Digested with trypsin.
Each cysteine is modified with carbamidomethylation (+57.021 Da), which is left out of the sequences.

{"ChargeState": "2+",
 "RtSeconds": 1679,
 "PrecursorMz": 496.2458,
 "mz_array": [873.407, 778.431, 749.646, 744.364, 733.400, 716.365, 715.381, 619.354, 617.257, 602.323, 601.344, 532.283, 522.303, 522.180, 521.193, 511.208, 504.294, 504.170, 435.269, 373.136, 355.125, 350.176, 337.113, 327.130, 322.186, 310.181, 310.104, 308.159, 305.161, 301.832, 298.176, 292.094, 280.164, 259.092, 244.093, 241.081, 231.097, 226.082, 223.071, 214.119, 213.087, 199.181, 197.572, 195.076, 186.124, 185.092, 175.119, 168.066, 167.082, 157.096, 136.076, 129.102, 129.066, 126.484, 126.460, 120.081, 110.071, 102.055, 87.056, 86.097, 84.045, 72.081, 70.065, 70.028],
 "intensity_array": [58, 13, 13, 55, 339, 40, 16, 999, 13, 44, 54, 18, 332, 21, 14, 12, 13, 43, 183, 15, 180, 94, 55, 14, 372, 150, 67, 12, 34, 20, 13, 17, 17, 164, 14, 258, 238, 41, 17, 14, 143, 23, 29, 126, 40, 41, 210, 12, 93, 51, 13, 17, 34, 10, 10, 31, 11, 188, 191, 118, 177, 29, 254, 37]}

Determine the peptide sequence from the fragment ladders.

The neutral mass of the precursor (m/z 496.2458, 2+) is 990.477 Da.

From the C-terminus, the y series, with water plus one proton (19.018) as its origin:
y1 175.119: +156.101 = R
y2 322.186: +147.067 = F
y3 435.269: +113.083 = L/I
y4 522.303: +87.034 = S
y5 619.354: +97.051 = P
y6 733.400: +114.046 = N
Gap between the last y ion and the whole peptide (MH+): 258.08 = possibly E + E

Series: b; read from: N-terminus; start: a proton (1.007):
b2 259.092: +258.085 = possibly E + E
b3 373.136: +114.044 = N

Sequence with mass gaps: <258.085>NPSLFR. Mass does not tell L from I, so L stands for either.

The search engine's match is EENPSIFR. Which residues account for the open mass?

- EE: calculated 258.085, observed 258.085
Peptide mass: 990.477 Da (calculated).

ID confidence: secure
Peaks accounted for: [(70.065, "P immonium"), (84.045, "E-H2O immonium"), (86.097, "L/I immonium"), (87.056, "N immonium"), (102.055, "a1+"), (120.081, "F immonium"), (157.096, "PS-CO internal"), (167.082, "PS-H2O internal"), (175.119, "y1+"), (185.092, "PS internal"), (226.082, "EN-H2O internal"), (231.097, "a2+"), (241.081, "b2-H2O+"), (244.093, "EN internal"), (259.092, "b2+"), (280.164, "PSI-H2O internal"), (298.176, "PSI internal"), (305.161, "y2-NH3+"), (310.181, "y5++"), (322.186, "y2+"), (355.125, "b3-H2O+"), (373.136, "b3+"), (435.269, "y3+"), (504.294, "y4-H2O+"), (522.303, "y4+"), (601.344, "y5-H2O+"), (602.323, "y5-NH3+"), (619.354, "y5+"), (715.381, "y6-H2O+"), (716.365, "y6-NH3+"), (733.400, "y6+")]